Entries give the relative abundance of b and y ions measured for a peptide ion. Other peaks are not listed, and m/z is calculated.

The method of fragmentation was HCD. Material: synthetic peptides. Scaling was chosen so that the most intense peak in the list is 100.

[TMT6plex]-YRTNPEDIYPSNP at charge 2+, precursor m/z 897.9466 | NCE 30
116.071 12 y1
230.114 13 y2
317.146 8 y3
414.198 65 y4
495.764 4 b6++
553.277 96 b7++
577.262 15 y5
609.819 39 b8++
691.351 89 b9++
739.878 16 b10++
764.425 9 b4
783.393 30 b11++
840.415 100 b12++
990.521 4 b6
1105.548 41 b7
1218.632 18 b8
1381.695 63 b9
1565.780 6 b11
1679.823 4 b12

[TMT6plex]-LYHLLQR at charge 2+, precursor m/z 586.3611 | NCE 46
175.119 92 y1
303.178 12 y2
333.706 3 y5++
343.254 68 b1
378.734 5 b4++
416.262 13 y3
499.305 3 b6++
506.318 100 b2
529.346 14 y4
643.377 64 b3
666.405 9 y5
756.461 8 b4
829.468 10 y6

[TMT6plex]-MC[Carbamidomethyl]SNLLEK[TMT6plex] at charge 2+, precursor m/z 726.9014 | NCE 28
361.211 78 b1
376.276 100 y1
505.318 58 y2
521.241 31 b2
608.273 18 b3
618.402 45 y3
722.316 35 b4
731.486 20 y4
835.400 36 b5
845.529 20 y5
948.484 31 b6
1077.527 65 b7
1092.592 64 y7

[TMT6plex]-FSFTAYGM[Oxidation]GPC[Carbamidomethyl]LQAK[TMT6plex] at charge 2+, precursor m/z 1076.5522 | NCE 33
376.276 100 y1
377.239 69 b1
447.313 88 y2
464.271 56 b2
575.371 56 y3
603.812 2 y9++
611.339 54 b3
688.456 22 y4
712.387 74 b4
783.424 100 b5
848.486 5 y5
945.539 41 y6
946.487 74 b6
1002.560 85 y7
1003.509 56 b7
1149.596 6 y8
1150.544 14 b8
1206.617 18 y9
1207.566 13 b9
1369.681 10 y10
1440.718 5 y11
1541.765 3 y12
1577.733 2 b12
1705.792 2 b13
1776.829 3 b14

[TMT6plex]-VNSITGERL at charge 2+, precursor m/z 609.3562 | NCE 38
132.102 14 y1
288.203 62 y2
329.239 76 b1
443.282 33 b2
474.267 10 y4
530.314 100 b3
543.809 67 b8++
575.315 24 y5
643.398 62 b4
688.399 10 y6
744.445 33 b5
775.431 14 y7
801.467 24 b6
889.474 48 y8
930.509 38 b7

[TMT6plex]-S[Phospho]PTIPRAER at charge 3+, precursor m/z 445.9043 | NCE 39
175.119 100 y1
304.162 4 y2
314.680 52 y5++
371.222 26 y6++
375.199 23 y3
397.169 33 b1
421.746 9 y7++
470.272 92 y8++
481.257 5 b6++
628.353 19 y5